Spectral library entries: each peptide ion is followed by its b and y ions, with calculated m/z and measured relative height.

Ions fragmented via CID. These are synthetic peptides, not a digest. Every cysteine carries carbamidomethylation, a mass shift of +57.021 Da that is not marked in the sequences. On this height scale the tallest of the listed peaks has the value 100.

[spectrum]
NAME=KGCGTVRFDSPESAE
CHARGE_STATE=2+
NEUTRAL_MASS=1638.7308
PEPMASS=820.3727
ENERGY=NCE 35
        Mass    intensity   Annotation
--------------------------------------
    306.1296            1           y3
    346.1544            1           b3
    380.2001            1         b7^2
    403.1758            1           b4
    435.1722            2           y4
    504.2235            2           b5
    511.2478            6         b9^2
    519.2303            1         y9^2
    532.2249           21           y5
    554.7639            2        b10^2
    603.2902            8        b11^2
    603.2919            8           b6
    619.2570           43           y6
    619.2884           43        y11^2
    647.7991            2        y12^2
    667.8115           45        b12^2
    711.3275           34        b13^2
    734.2839            2           y7
    746.8461           97        b14^2
    756.3252           26        y14^2
    759.3930            8           b7
    881.3523            3           y8
    906.4614            4           b8
   1021.4884          100           b9
   1037.4534           11           y9
   1108.5204           24          b10
   1136.5219            6          y10
   1205.5731            1          b11
   1237.5696            3          y11
   1294.5909            7          y12
   1334.6157            3          b12
   1421.6478            1          b13
   1454.6216            4          y13
   1492.6849            1          b14
   1511.6431           15          y14

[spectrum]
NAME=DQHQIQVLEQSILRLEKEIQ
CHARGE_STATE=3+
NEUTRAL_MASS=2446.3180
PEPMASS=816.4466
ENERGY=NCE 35
        Mass    intensity   Annotation
--------------------------------------
    244.0928            1           b2
    255.1088            1         b4^2
    259.1526            1         y4^2
    260.1605            4           y2
    375.6801            1         b6^2
    380.2160            1         y6^2
    381.1517            7           b3
    389.2031            2           y3
    425.2143            2         b7^2
    458.2665            1         y7^2
    509.2103           15           b4
    514.8086            2         y8^2
    517.2980           12           y4
    546.2776            4         b9^2
    571.3506            3         y9^2
    610.3069            2        b10^2
    614.8666            6        y10^2
    622.2944           17           b5
    646.3406            7           y5
    653.8229            4        b11^2
    678.8959           13        y11^2
    710.3650            2        b12^2
    743.4172           25        y12^2
    750.3529           13           b6
    759.4247           11           y6
    766.9070           23        b13^2
    799.9592           23        y13^2
    844.9576           14        b14^2
    849.4213           30           b7
    849.4935           30        y14^2
    901.4996           13        b15^2
    913.5227           60        y15^2
    915.5258            9           y7
    962.5054           10           b8
    966.0209           57        b16^2
    970.0648          100        y16^2
   1028.6099           14           y8
   1030.0684           21        b17^2
   1034.0940           84        y17^2
   1091.5480            7           b9
   1094.5897           27        b18^2
   1102.6235           38        y18^2
   1141.6940            6           y9
   1151.1317           51        b19^2
   1166.6528            1        y19^2
   1219.6066            2          b10
   1228.7260            3          y10
   1306.6385            1          b11
   1356.7845            2          y11
   1419.7227            1          b12
   1485.8271            4          y12
   1532.8068            2          b13
   1598.9113            1          y13
   1688.9078            1          b14
   1697.9796            1          y14
   1801.9919            1          b15
   1826.0382            1          y15
   1931.0345            1          b16
   1939.1222            1          y16

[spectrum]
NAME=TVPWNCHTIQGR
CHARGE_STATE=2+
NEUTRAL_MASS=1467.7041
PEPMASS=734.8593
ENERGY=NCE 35
        Mass    intensity   Annotation
--------------------------------------
    232.1404            1           y2
    298.1761            1           b3
    356.1985            1         y6^2
    360.1990            1           y3
    448.1976            1         b7^2
    473.2831            1           y4
    484.2554            1           b4
    493.2353            1         y8^2
    555.2635            1         b9^2
    574.3307            1           y5
    619.2928            1        b10^2
    634.8013          100        y10^2
    684.3355            1        y11^2
    711.3896            2           y6
    758.3290            1           b6
    871.4203            1           y7
    895.3879            1           b7
    985.4632            2           y8
    996.4356            1           b8
   1109.5197            1           b9
   1171.5425            1           y9
   1237.5782            1          b10
   1268.5953            4          y10
   1294.5997            1          b11
   1367.6637            1          y11

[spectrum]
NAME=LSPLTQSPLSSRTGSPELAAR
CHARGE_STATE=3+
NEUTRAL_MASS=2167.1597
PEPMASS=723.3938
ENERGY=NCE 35
        Mass    intensity   Annotation
--------------------------------------
    246.1561            1           y2
    280.1635            3         y5^2
    298.1761            2           b3
    317.1932            1           y3
    328.6899            1         y6^2
    372.2060            2         y7^2
    400.7167            2         y8^2
    411.2602            8           b4
    430.2773            9           y4
    451.2405          100         y9^2
    512.3079           11           b5
    529.2911            6        y10^2
    559.3198            4           y5
    572.8071           10        y11^2
    616.3231           16        y12^2
    634.3539           97        b12^2
    640.3665           18           b6
    672.8651            7        y13^2
    684.8777            8        b13^2
    721.3915            1        y14^2
    727.3985            2           b7
    743.4046            4           y7
    756.9045            8        b15^2
    764.9075           70        y15^2
    800.4261            4           y8
    805.4308            8        b16^2
    824.4512            4           b8
    828.9368           69        y16^2
    869.9521            2        b17^2
    879.4607           84        y17^2
    901.4738           93           y9
    936.0027           24        y18^2
    937.5353            5           b9
    962.0128            2        b19^2
    984.5291           80        y19^2
    997.5313            3        b20^2
   1024.5674            2          b10
   1028.0450            5        y20^2
   1057.5748            1          y10
   1111.5994            1          b11
   1231.6389            2          y12
   1267.7004           18          b12
   1425.7697            1          b14

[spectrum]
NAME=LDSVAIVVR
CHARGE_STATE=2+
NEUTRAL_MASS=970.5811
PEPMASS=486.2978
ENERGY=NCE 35
        Mass    intensity   Annotation
--------------------------------------
    175.1190            7           y1
    229.1183           21           b2
    274.1874           15           y2
    279.1921            1         y5^2
    316.1503            7           b3
    328.7263            1         y6^2
    372.2423            3         y7^2
    373.2558           37           y3
    415.2187           13           b4
    429.7558            1         y8^2
    486.3398            1           y4
    557.3770          100           y5
    599.3399           14           b6
    656.4454           11           y6
    698.4083            8           b7
    743.4774           46           y7
    797.4767            3           b8
    858.5043            4           y8

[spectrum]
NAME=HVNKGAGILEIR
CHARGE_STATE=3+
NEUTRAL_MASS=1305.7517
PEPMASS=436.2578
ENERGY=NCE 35
        Mass    intensity   Annotation
--------------------------------------
    175.1190            6           y1
    176.0924            1         b3^2
    209.1264           15         y3^2
    237.1346           17           b2
    240.1399            1         b4^2
    265.6685            2         y4^2
    268.6506            2         b5^2
    288.2030          100           y2
    304.1692           11         b6^2
    322.2105            2         y5^2
    350.7213            1         y6^2
    351.1775            4           b3
    386.2398            6         y7^2
    389.2219           25         b8^2
    414.7505            3         y8^2
    417.2456           29           y3
    445.7640            5         b9^2
    478.7980            2         y9^2
    479.2725           15           b4
    510.2853           57        b10^2
    530.3297           74           y4
    535.8195           39        y10^2
    536.2939           39           b5
    566.8273            3        b11^2
    585.3537           33        y11^2
    607.3311            4           b6
    643.4138            9           y5
    664.3525            4           b7
    700.4352           22           y6
    771.4723            5           y7
    777.4366            5           b8
    828.4938           10           y8
    890.5207            1           b9
    956.5887            1           y9
   1019.5632            1          b10

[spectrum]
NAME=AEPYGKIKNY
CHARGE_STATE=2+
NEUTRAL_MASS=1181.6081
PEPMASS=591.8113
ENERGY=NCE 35
        Mass    intensity   Annotation
--------------------------------------
    182.0812            1           y1
    201.0870            1           b2
    296.1241            2           y2
    298.1397            1           b3
    333.2027            1         y5^2
    361.7134            1         y6^2
    424.2191            1           y3
    443.2451            1         y7^2
    444.2529            1         b8^2
    461.2031            1           b4
    491.7715          100         y8^2
    501.2744            4         b9^2
    518.2245            1           b5
    537.3031            1           y4
    556.2928            1         y9^2
    646.3195            1           b6
    665.3981            1           y5
    722.4196            3           y6
    759.4036            2           b7
    885.4828            1           y7
    887.4985            3           b8
    982.5356            8           y8
   1001.5414            1           b9

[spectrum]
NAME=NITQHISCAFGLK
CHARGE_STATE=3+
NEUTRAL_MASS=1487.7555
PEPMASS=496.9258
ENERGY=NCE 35
        Mass    intensity   Annotation
--------------------------------------
    147.1128            1           y1
    159.1128            1         y3^2
    228.1343            7           b2
    232.6470            1         y4^2
    260.1969            1           y2
    268.1656            1         y5^2
    297.6534            1         b5^2
    317.2183            1           y3
    329.1819            1           b3
    348.1809            1         y6^2
    354.1954            1         b6^2
    391.6969            1         y7^2
    397.7114            1         b7^2
    448.2390            1         y8^2
    457.2405            1           b4
    464.2867            1           y4
    513.2453            1         b9^2
    516.7684            1         y9^2
    535.3239            1           y5
    580.7977            2        y10^2
    594.2994            1           b5
    631.3215          100        y11^2
    671.8323            1        b12^2
    687.8635            2        y12^2
    695.3545            1           y6
    707.3835            1           b6
    782.3865            2           y7
    895.4706            1           y8
   1032.5295            1           y9

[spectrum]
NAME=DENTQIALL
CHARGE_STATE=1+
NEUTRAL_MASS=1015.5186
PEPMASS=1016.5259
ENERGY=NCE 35
        Mass    intensity   Annotation
--------------------------------------
    316.2231            1           y3
    359.1198            1           b3
    429.3072            1           y4
    460.1674            1           b4
    557.3657            1           y5
    588.2260            6           b5
    658.4134            2           y6
    701.3101           19           b6
    772.3472           30           b7
    772.4564           30           y7
    885.4312          100           b8
    901.4989           20           y8

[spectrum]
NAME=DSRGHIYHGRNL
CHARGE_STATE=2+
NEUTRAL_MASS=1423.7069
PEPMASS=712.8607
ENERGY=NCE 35
        Mass    intensity   Annotation
--------------------------------------
    359.1674            1           b3
    380.1985            1         y6^2
    402.2459            1           y3
    416.1888            1           b4
    436.7405            1         y7^2
    459.2674            1           y4
    505.2700            1         y8^2
    512.2414            1         b9^2
    553.2477            1           b5
    590.2919            7        b10^2
    596.3263            4           y5
    611.8312            3        y10^2
    647.3134           13        b11^2
    655.3472          100        y11^2
    666.3318            2           b6
    759.3896            3           y6
    829.3951            1           b7
    872.4737            1           y7
    966.4540            3           b8
   1009.5327            1           y8
   1023.4755            1           b9
   1066.5541            4           y9
   1293.6195            1          b11

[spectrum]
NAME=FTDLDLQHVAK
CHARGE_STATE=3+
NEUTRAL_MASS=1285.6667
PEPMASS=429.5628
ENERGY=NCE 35
        Mass    intensity   Annotation
--------------------------------------
    147.1128            2           y1
    159.1128            1         y3^2
    218.1499            2           y2
    227.6423            2         y4^2
    249.1234           22           b2
    317.2183            2           y3
    348.2136           20         y6^2
    364.1503            3           b3
    405.7271           12         y7^2
    454.2773            7           y4
    477.2344            1           b4
    485.7351            2         b8^2
    519.7825          100         y9^2
    535.2693            1         b9^2
    570.3064           79        y10^2
    570.7878           79        b10^2
    582.3358            4           y5
    592.2613            5           b5
    695.4199            3           y6
    705.3454            2           b6
    810.4468            5           y7
    833.4039            1           b7
    923.5309            1           y8
    970.4629            1           b8
   1038.5579            1           y9